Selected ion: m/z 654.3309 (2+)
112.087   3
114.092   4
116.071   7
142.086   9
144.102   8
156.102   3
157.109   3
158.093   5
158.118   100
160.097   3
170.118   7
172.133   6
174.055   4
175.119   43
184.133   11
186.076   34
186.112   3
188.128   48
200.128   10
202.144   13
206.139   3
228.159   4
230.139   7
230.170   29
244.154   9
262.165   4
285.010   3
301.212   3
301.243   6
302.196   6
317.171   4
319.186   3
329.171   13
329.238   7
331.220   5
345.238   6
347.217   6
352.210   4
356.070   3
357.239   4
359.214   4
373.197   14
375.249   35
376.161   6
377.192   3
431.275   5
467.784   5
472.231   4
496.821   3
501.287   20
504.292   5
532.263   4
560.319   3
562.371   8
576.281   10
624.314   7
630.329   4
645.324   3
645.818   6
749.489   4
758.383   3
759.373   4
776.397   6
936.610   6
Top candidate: [TMT6plex]-VGDEEW[Dioxidation]RR
P(correct): 90%
Mods: a TMT 6/10/11-plex tag on the N-terminus and dioxidation on W6 | Chemical formula: C52[13C]4H87N16[15N]O19 | Monoisotopic mass: 1306.6469 Da | Error: +0.3 ppm | Explained intensity: 23% | Cleavages seen: 6 of 7 | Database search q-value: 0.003 | Source protein: Titin (Ttn, A2ASS6) | Residues: 18943-18950 | Observed mass: 1306.647 Da | Order not shown by the fragments: G2-D3
Annotation:
175.119,y1
331.220,y2
329.238,b1
501.287,b3
630.329,b4
759.373,b5
157.109,y1-H2O
158.093,y1-NH3
532.263,y3-NH3
301.243,a1
645.324,precursor-H2O++
645.818,precursor-NH3++
112.087,imm. R-NH3
230.170,whole tag

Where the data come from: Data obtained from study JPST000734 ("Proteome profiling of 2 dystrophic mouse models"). Origin (species): Mus musculus. Experimental condition: strain: C57BL/6 background; material: tibialis anterior muscle; health: mixed: healthy and Duchenne muscular dystrophy models; multiplexed genotypes: wild type, mdx, mdx52 (3 mice each); fraction: IEF fraction 55. The enzyme used for digestion was trypsin. Tandem mass spectra were obtained on Q Exactive by means of HCD fragmentation.